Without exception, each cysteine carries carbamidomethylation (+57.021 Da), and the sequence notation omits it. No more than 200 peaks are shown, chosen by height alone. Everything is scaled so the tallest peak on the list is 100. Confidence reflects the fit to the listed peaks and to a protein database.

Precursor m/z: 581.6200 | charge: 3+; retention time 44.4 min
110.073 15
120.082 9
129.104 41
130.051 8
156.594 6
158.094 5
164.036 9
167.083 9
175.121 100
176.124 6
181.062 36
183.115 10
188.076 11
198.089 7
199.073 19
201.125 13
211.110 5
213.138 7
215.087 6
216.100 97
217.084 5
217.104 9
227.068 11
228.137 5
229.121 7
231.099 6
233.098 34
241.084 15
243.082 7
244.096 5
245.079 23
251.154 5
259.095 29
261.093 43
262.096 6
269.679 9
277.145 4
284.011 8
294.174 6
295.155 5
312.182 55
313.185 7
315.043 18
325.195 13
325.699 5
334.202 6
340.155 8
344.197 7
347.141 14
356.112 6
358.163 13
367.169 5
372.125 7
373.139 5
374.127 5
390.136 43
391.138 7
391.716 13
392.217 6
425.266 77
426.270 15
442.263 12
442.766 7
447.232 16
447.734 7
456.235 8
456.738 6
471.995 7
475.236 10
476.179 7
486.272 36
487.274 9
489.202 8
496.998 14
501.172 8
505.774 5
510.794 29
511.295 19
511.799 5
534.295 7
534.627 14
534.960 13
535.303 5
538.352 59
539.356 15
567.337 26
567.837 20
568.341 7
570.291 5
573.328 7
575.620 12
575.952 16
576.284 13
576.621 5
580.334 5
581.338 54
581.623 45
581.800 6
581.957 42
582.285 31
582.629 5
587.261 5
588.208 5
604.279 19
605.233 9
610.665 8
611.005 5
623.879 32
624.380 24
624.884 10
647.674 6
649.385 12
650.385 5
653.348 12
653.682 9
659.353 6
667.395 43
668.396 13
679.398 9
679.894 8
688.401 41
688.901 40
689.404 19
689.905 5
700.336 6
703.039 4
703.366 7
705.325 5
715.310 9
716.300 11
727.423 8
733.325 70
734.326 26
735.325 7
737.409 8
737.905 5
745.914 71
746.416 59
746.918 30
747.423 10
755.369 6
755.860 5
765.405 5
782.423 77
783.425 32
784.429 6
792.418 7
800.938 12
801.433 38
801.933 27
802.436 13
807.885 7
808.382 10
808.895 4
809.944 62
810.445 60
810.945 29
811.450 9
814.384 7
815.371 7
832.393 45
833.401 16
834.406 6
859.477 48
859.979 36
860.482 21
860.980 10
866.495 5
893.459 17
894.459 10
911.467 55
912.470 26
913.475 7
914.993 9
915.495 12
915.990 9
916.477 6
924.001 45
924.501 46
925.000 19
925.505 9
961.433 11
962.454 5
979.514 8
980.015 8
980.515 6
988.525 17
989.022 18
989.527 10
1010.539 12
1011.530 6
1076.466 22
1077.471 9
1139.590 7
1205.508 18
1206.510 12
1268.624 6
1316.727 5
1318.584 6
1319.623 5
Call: KSQMEEVQ(deam)DELIHR (confidence 0.99)
Monoisotopic mass: 1741.8305 Da | Share of listed intensity explained: 50% | Bond coverage: 12 of 13 | Protein: Epidermal growth factor receptor kinase substrate 8 (EPS8, Q12929) | Position in protein: 684-697 | Organism: Homo sapiens | Order not shown by the fragments: S2-Q3
Marked peaks:
175.121 → y1
312.182 → y2
156.594 → y2 2+
425.266 → y3
213.138 → y3 2+
538.352 → y4
269.679 → y4 2+
667.395 → y5
334.202 → y5 2+
782.423 → y6
391.716 → y6 2+
911.467 → y7
456.235 → y7 2+
1010.539 → y8
505.774 → y8 2+
1139.590 → y9
570.291 → y9 2+
1268.624 → y10
700.336 → y11 2+
807.885 → y13 2+
344.197 → b3
475.236 → b4
604.279 → b5
733.325 → b6
367.169 → b6 2+
832.393 → b7
961.433 → b8
1076.466 → b9
1205.508 → b10
1318.584 → b11
158.094 → y1-NH3
295.155 → y2-NH3
649.385 → y5-H2O
325.195 → y5-H2O 2+
765.405 → y6-NH3
893.459 → y7-H2O
447.232 → y7-H2O 2+
755.369 → y12-H2O 2+
755.860 → y12-NH3 2+
229.121 → b4-H2O 2+
587.261 → b5-NH3
715.310 → b6-H2O
716.300 → b6-NH3
358.163 → b6-H2O 2+
814.384 → b7-H2O
815.371 → b7-NH3
576.284 → a5
575.620 → parent-H2O 3+
575.952 → parent-NH3 3+
581.623 → parent 3+
198.089 → int(SQ-H2O)
216.100 → int(SQ)
217.084 → int(Q(deam)D-CO)
231.099 → int(EE-CO)
233.098 → int(ME-CO)
241.084 → int(EE-H2O)
243.082 → int(ME-H2O)
245.079 → int(Q(deam)D)
251.154 → int(IH)
259.095 → int(EE)
261.093 → int(ME)
347.141 → int(SQM)
372.125 → int(MEE-H2O)
390.136 → int(MEE)
110.073 → immonium H
176.124 → y1 isotope
217.104 → int(SQ) isotope
262.096 → int(ME) isotope
313.185 → y2 isotope
325.699 → y5-H2O 2+ isotope
391.138 → int(MEE) isotope
392.217 → y6 2+ isotope
426.270 → y3 isotope
447.734 → y7-H2O 2+ isotope
456.738 → y7 2+ isotope
539.356 → y4 isotope
581.957 → parent 3+ isotope
650.385 → y5-H2O isotope
668.396 → y5 isotope
734.326 → b6 isotope
735.325 → b6 2nd isotope
783.425 → y6 isotope
784.429 → y6 2nd isotope
808.382 → y13 2+ isotope
833.401 → b7 isotope
834.406 → b7 2nd isotope
894.459 → y7-H2O isotope
912.470 → y7 isotope
913.475 → y7 2nd isotope
1077.471 → b9 isotope
1206.510 → b10 isotope

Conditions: The sample originates from Homo sapiens. Digestion enzyme: trypsin. MS/MS fragmentation: HCD.